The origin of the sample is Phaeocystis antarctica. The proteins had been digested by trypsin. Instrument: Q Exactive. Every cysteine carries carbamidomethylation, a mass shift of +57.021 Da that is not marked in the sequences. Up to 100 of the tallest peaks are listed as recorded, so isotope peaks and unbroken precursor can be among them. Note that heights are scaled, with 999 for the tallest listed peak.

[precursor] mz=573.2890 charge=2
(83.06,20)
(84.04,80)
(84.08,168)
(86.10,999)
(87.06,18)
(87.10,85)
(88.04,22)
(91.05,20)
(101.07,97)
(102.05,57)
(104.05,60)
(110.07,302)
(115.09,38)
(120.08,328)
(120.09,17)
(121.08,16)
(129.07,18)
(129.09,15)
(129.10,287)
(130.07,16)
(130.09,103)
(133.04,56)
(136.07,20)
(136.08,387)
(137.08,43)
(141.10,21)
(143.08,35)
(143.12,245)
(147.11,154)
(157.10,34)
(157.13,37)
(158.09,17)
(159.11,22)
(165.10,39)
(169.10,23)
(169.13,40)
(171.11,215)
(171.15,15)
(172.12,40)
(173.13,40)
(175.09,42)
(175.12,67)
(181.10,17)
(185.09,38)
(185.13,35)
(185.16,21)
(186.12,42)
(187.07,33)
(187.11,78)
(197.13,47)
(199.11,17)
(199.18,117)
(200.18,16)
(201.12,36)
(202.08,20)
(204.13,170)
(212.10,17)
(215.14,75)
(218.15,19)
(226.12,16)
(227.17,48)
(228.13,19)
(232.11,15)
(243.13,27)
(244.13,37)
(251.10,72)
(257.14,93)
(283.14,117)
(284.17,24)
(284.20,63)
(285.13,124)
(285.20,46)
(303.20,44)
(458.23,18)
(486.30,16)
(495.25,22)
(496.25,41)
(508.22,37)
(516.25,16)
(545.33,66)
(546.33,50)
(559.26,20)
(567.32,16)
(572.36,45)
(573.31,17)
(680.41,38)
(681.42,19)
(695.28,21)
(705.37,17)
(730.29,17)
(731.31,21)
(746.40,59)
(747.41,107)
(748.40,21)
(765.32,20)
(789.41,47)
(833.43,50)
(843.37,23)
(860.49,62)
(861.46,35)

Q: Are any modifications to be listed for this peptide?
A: No, there is none to report.

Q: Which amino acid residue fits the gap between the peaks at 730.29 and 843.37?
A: The gap is 113.08, which matches leucine or isoleucine (L/I), residue mass 113.08.

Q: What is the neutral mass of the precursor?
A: Mass (neutral) 1144.563 Da, computed as (m/z − 1.00728) × 2.

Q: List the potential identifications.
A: HFVGCELVGK (confidence 0.99)

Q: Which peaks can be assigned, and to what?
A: 84.04 [immonium E-18], 84.08 [immonium K-17], 86.10 [immonium L/I], 87.10 [immonium L/I 13C], 102.05 [immonium E], 110.07 [immonium H], 120.08 [immonium F], 121.08 [immonium F 13C], 129.10 [y1-18], 130.09 [y1-17], 133.04 [immonium C(cam)], 147.11 [y1], 186.12 [y2-18], 187.11 [y2-17], 204.13 [y2], 257.14 [a2], 285.13 [b2], 303.20 [y3], 496.25 [y9-17^2], 545.33 [y5], 705.37 [y6], 730.29 [b6], 843.37 [b7], 861.46 [y8]